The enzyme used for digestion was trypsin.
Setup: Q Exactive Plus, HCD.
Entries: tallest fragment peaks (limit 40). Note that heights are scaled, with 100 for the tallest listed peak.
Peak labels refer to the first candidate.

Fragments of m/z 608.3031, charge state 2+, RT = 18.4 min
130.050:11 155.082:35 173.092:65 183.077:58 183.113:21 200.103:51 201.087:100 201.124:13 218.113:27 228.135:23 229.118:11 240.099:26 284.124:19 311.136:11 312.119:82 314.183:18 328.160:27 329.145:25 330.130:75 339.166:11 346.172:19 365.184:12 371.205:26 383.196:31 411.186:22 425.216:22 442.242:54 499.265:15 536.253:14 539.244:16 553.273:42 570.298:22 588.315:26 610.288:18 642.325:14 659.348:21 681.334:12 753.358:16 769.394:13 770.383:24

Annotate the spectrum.
a2	173.092
b2-H2O	183.077
y2-H2O	200.103
b2	201.087
internal EV-CO	201.124
y2	218.113
internal VQ	228.135
internal EV	229.118
b3-H2O	312.119
internal AK(+114.04)	314.183
y3-H2O	328.160
y3-NH3	329.145
b3	330.130
y3	346.172
internal K(+114.04)Q	371.205
b4-H2O	411.186
internal QAK(+114.04)	442.242
internal K(+114.04)QQ	499.265
b5-H2O	539.244
y4-H2O	570.298
y4	588.315
b6-H2O	610.288
y5-NH3	642.325
y5	659.348
y6-NH3	770.383

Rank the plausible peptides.
EAEVQAK(+114.04)QQA
Estimated confidence: 0.99